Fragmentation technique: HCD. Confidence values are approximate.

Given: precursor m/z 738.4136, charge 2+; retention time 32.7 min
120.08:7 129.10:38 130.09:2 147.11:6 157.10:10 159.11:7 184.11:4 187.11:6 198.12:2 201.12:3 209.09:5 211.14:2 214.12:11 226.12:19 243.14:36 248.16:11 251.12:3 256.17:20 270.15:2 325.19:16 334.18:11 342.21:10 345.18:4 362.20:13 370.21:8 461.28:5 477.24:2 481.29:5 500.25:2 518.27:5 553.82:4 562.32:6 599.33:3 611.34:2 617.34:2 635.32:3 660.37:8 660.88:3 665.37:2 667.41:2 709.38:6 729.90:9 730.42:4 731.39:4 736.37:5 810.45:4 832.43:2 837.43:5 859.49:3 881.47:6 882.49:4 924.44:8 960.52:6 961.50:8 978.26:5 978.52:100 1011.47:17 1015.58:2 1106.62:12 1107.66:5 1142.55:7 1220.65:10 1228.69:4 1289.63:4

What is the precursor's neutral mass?
First m/z − 1.00728, then × 2: 1474.813 Da.

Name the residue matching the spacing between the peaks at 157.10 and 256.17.
Spacing 99.07 -> valine (V), residue mass 99.07.

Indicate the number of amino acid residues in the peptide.
Peptide length = 14 residues.

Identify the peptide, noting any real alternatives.
1. GVVNKPATFTVNTK (prob. 0.99)

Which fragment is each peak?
{"y1 +K": 147.11, "y2 +T": 248.16, "y3 +N": 362.20, "y4 +V": 461.28, "y5 +T": 562.32, "y6 +F": 709.38, "y8 +AT": 881.47, "y9 +P": 978.52, "y10 +K": 1106.62, "y10++": 553.82, "y11 +N": 1220.65, "y12++ +V": 660.37, "b2 +GV": 157.10, "b3 +V": 256.17, "b4 +N": 370.21, "b13++": 665.37, "y1-NH3": 130.09, "y3-NH3": 345.18, "y9-H2O": 960.52, "y9-NH3": 961.50, "b7-NH3++": 325.19, "a2": 129.10, "a4": 342.21, "p-NH3++": 729.90, "TV internal": 201.12, "VN internal": 214.12, "NK internal": 243.14, "immonium F": 120.08}

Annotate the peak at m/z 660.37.
m/z: 660.37 | Ion: y12++ | Description: the last 12 residues (VNKPATFTVNTK), charge 2+